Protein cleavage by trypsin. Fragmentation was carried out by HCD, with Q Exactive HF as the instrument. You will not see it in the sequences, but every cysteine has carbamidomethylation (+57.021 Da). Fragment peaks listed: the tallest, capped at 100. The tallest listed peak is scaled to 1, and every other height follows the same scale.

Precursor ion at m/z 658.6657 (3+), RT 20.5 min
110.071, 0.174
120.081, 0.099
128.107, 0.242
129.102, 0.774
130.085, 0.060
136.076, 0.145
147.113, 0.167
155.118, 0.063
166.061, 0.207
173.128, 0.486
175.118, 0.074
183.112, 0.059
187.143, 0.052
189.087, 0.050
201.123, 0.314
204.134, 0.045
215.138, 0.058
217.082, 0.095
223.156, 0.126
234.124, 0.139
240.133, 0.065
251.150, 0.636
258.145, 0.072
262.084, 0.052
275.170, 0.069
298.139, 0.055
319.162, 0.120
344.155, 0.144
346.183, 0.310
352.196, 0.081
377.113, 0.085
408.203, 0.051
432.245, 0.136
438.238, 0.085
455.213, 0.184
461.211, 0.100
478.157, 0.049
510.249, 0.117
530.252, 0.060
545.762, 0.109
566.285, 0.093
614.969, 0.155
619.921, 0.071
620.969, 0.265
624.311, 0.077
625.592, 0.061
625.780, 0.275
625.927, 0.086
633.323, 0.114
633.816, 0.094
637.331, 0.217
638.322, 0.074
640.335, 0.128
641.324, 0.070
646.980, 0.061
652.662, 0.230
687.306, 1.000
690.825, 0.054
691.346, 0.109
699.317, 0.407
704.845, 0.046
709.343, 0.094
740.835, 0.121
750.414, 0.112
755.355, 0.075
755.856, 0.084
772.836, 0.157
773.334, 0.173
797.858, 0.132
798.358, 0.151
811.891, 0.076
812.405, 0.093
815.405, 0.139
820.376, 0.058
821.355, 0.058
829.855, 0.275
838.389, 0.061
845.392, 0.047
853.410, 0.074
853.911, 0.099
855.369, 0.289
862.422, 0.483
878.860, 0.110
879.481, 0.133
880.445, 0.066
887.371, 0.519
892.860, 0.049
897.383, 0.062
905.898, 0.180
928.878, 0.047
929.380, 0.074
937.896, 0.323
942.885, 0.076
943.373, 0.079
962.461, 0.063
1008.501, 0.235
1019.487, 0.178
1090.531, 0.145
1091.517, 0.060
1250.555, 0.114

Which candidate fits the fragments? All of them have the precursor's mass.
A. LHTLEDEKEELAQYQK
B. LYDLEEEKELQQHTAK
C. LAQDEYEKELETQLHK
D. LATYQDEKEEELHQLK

A
b and y ions matched: 17 for A, 1 for B, 1 for C and 2 for D.

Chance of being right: 0.99
Fragment ions: 147.11 is y_1, 275.17 is y_2, 438.24 is y_3, 566.29 is y_4, 637.33 is y_5, 750.41 is y_6, 1008.50 is y_8, 633.32 is y_10++, 690.83 is y_11++, 755.36 is y_12++, 811.89 is y_13++, 862.42 is y_14++, 620.97 is y_15+++, 251.15 is b_2, 352.20 is b_3, 709.34 is b_6, 838.39 is b_7, 704.85 is b_12++, 129.10 is y_1-H2O, 130.09 is y_1-NH3, 258.15 is y_2-NH3, 624.31 is y_10-H2O++, 853.41 is y_14-H2O++, 853.91 is y_14-NH3++, 691.35 is b_6-H2O, 820.38 is b_7-H2O, 223.16 is a_2, 652.66 is parent-H2O+++, 110.07 is imm(H), 136.08 is imm(Y), 755.86 is y_12++ M+1
Likely co-fragmented peptide: VTDNM[Oxidation]FCAGFKPEDGNR, charge 3, m/z 658.62; its peaks: 175.12 is y_1, 201.12 is b_2, 346.18 is y_3, 461.21 is y_4, 687.31 is y_6, 962.46 is y_8, 1019.49 is y_9, 1090.53 is y_10, 1250.56 is y_11